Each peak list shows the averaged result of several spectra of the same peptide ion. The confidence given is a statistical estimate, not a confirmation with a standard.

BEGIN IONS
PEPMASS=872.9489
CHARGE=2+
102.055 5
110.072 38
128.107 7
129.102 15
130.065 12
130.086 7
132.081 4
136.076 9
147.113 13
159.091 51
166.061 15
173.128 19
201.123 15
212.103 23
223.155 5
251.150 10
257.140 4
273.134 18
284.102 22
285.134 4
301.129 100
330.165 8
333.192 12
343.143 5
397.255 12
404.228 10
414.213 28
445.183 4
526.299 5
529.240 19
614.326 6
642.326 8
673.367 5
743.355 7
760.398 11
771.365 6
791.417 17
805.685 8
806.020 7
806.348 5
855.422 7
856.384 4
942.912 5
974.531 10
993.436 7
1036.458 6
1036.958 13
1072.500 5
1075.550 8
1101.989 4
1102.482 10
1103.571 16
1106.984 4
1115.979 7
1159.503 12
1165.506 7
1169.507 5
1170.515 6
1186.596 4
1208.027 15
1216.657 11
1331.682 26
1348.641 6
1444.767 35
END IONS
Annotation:
- 147.113: y1
- 397.255: y3
- 526.299: y4
- 673.367: y5
- 760.398: y6
- 974.531: y8
- 1103.571: y9
- 1216.657: y10
- 1331.682: y11
- 1444.767: y12
- 791.417: y13^2
- 301.129: b2
- 414.213: b3
- 529.240: b4
- 642.326: b5
- 771.365: b6
- 1348.641: b11
- 743.355: b12^2
- 129.102: y1-H2O
- 130.086: y1-NH3
- 273.134: a2
- 614.326: a5
- 173.128: LS-CO internal
- 201.123: LS internal
- 223.155: HL-CO internal
- 251.150: HL internal
- 102.055: imm E
- 110.072: imm H
- 136.076: imm Y
Best candidate: YHLDIETLSFEHLK, 0.99
PTMs: none; Elemental formula: C81H121N19O24; Intensity explained: 59%; Backbone bonds with an ion: 12 of 13; Source protein: Diaminopropionate ammonia-lyase (ygeX, P66899)

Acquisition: Source species: Escherichia coli. Note that fragmentation was by HCD.